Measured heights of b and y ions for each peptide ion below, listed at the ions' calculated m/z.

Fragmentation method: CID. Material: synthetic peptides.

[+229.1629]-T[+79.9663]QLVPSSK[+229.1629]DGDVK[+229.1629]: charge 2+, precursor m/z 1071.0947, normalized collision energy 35
376.276[2.0] "y(1)"; 475.344[3.0] "y(2)"; 647.393[3.0] "y(4)"; 751.395[4.0] "b(4)"; 1022.512[100.0] "b(7)"; 1390.794[7.0] "y(9)"; 1494.797[2.0] "b(9)"; 1666.845[1.0] "b(11)"

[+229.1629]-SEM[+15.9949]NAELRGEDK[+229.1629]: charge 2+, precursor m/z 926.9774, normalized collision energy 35
317.202[1.2] "b(1)"; 376.276[100.0] "y(1)"; 446.245[7.4] "b(2)"; 473.780[3.7] "y(6)²⁺"; 491.303[12.3] "y(2)"; 593.280[2.5] "b(3)"; 630.841[2.5] "y(9)²⁺"; 677.367[13.6] "y(4)"; 681.830[3.7] "b(10)²⁺"; 704.359[11.1] "y(10)²⁺";
707.323[90.1] "b(4)"; 739.343[87.6] "b(11)²⁺"; 778.360[2.5] "b(5)"; 833.468[3.7] "y(5)"; 907.403[14.8] "b(6)"; 946.552[32.1] "y(6)"; 1020.487[2.5] "b(7)"; 1075.594[3.7] "y(7)"; 1146.632[4.9] "y(8)"; 1176.588[6.2] "b(8)";
1260.675[3.7] "y(9)"; 1362.652[9.9] "b(10)"; 1407.710[3.7] "y(10)"; 1477.679[79.0] "b(11)"

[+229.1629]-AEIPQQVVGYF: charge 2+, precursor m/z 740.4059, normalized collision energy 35
329.150[19.1] "y(2)"; 386.171[23.8] "y(3)"; 430.250[9.5] "b(2)"; 485.239[42.9] "y(4)"; 543.334[100.0] "b(3)"; 584.308[28.6] "y(5)"; 640.387[9.5] "b(4)"; 712.366[100.0] "y(6)"; 768.445[9.5] "b(5)"; 896.504[23.8] "b(6)";
937.478[71.5] "y(8)"; 995.572[81.0] "b(7)"; 1050.562[4.8] "y(9)"; 1094.641[71.5] "b(8)"; 1151.662[47.6] "b(9)"

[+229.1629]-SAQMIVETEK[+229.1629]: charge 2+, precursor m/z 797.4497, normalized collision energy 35
317.202[16.0] "b(1)"; 376.276[47.0] "y(1)"; 388.239[20.0] "b(2)"; 505.318[22.0] "y(2)"; 516.298[49.0] "b(3)"; 603.834[2.0] "y(8)²⁺"; 606.366[66.0] "y(3)"; 647.338[72.0] "b(4)"; 735.409[60.0] "y(4)"; 760.422[81.0] "b(5)";
834.477[100.0] "y(5)"; 859.491[57.0] "b(6)"; 947.561[61.0] "y(6)"; 988.534[63.0] "b(7)"; 1078.602[44.0] "y(7)"; 1089.581[18.0] "b(8)"; 1206.660[27.0] "y(8)"; 1218.624[33.0] "b(9)"; 1277.697[24.0] "y(9)"

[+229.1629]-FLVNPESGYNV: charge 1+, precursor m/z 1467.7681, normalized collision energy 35
490.323[25.0] "b(2)"; 589.391[45.8] "b(3)"; 703.434[100.0] "b(4)"; 765.341[20.8] "y(7)"; 800.487[4.2] "b(5)"; 879.384[5.6] "y(8)"; 929.529[36.1] "b(6)"; 1016.561[19.4] "b(7)"; 1073.583[19.4] "b(8)"; 1091.537[1.4] "y(10)";
1236.646[23.6] "b(9)"; 1350.689[13.9] "b(10)"

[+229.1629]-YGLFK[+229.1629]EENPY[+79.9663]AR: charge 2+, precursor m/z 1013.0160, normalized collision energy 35
393.234[11.0] "b(1)"; 450.255[14.0] "b(2)"; 489.186[7.0] "y(3)"; 563.339[19.0] "b(3)"; 586.238[100.0] "y(4)"; 598.858[4.0] "b(6)²⁺"; 658.316[12.0] "y(8)²⁺"; 663.379[10.0] "b(7)²⁺"; 700.281[67.0] "y(5)"; 710.407[20.0] "b(4)";
720.400[20.0] "b(8)²⁺"; 731.850[17.0] "y(9)²⁺"; 768.927[9.0] "b(9)²⁺"; 788.392[6.0] "y(10)²⁺"; 816.903[15.0] "y(11)²⁺"; 829.324[13.0] "y(6)"; 890.442[6.0] "b(10)²⁺"; 925.960[34.0] "b(11)²⁺"; 958.367[14.0] "y(7)"; 1067.665[32.0] "b(5)";
1196.708[58.0] "b(6)"; 1315.625[13.0] "y(8)"; 1325.751[82.0] "b(7)"; 1439.793[88.0] "b(8)"; 1462.693[10.0] "y(9)"; 1536.846[8.0] "b(9)"; 1575.777[2.0] "y(10)"; 1632.798[17.0] "y(11)"; 1779.876[5.0] "b(10)"; 1850.913[15.0] "b(11)"

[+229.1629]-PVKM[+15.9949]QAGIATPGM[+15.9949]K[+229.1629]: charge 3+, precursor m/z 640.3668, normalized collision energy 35
339.196[33.3] "y(4)²⁺"; 450.762[16.7] "b(6)²⁺"; 535.815[33.3] "b(8)²⁺"; 571.334[66.7] "b(9)²⁺"; 621.858[100.0] "b(10)²⁺"; 677.385[83.3] "y(4)"; 778.433[33.3] "y(5)"; 849.470[33.3] "y(6)"

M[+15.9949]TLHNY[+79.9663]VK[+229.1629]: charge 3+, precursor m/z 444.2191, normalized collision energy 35
238.176[3.0] "y(2)²⁺"; 249.090[3.0] "b(2)"; 359.691[3.0] "y(3)²⁺"; 362.174[2.0] "b(3)"; 376.276[100.0] "y(1)"; 416.712[57.0] "y(4)²⁺"; 428.657[46.0] "b(6)²⁺"; 475.344[30.0] "y(2)"; 478.191[16.0] "b(7)²⁺"; 485.241[12.0] "y(5)²⁺";
499.233[4.0] "b(4)"; 541.784[19.0] "y(6)²⁺"; 592.307[9.0] "y(7)²⁺"; 613.276[1.0] "b(5)"; 718.374[2.0] "y(3)"; 832.417[1.0] "y(4)"; 856.306[11.0] "b(6)"